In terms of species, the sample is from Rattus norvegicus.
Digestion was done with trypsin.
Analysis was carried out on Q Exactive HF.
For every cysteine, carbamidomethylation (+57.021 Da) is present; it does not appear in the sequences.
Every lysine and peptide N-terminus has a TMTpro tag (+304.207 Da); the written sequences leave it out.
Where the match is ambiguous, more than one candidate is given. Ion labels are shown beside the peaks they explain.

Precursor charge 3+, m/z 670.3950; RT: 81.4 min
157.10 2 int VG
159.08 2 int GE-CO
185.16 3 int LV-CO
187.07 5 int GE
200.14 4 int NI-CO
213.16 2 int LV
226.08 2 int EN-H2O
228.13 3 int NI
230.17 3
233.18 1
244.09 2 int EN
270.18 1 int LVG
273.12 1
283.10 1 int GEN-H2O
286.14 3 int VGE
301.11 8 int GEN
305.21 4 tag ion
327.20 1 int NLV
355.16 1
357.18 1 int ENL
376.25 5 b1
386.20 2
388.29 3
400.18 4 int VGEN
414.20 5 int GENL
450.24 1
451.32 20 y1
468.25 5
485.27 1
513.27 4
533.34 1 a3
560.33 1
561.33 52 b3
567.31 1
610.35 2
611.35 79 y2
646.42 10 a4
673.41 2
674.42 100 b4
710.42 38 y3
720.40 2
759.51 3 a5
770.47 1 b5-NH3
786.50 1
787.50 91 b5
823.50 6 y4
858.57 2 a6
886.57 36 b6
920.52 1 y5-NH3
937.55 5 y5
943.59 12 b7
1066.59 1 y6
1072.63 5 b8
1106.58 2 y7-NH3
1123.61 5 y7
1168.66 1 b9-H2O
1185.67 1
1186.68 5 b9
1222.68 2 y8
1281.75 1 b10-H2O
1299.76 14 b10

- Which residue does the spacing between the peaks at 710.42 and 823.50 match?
  The residue matching the gap of 113.08 is leucine or isoleucine (L/I), residue mass 113.08.

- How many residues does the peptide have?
  13 amino acid residues.

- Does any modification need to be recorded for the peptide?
  None.

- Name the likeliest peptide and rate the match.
  AANILVGENLVCK
Estimated probability: 0.99